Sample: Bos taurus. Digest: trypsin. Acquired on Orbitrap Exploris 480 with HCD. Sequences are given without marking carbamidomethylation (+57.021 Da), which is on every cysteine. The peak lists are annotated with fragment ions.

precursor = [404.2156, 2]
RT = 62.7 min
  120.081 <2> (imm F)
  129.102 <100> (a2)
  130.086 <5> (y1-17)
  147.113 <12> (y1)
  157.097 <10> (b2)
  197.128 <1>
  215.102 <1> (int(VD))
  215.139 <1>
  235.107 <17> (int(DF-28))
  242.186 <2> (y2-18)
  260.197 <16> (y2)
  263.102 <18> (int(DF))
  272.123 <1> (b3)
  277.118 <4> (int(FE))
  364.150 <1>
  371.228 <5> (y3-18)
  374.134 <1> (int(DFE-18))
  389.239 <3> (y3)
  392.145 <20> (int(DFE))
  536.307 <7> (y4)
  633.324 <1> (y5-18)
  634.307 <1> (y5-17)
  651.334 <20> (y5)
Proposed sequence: GVDFEIK, probability 0.99
Mods: none | Elemental formula: C37H58N8O12 | Calculated monoisotopic mass: 806.4174 Da | Precursor mass error: -1.0 ppm | Bond coverage: 5 of 6 | Protein match: S-arrestin (SAG, P08168) | Protein positions: 144-150 | Species: Bos taurus | Order not fixed by the main ion series: G1-V2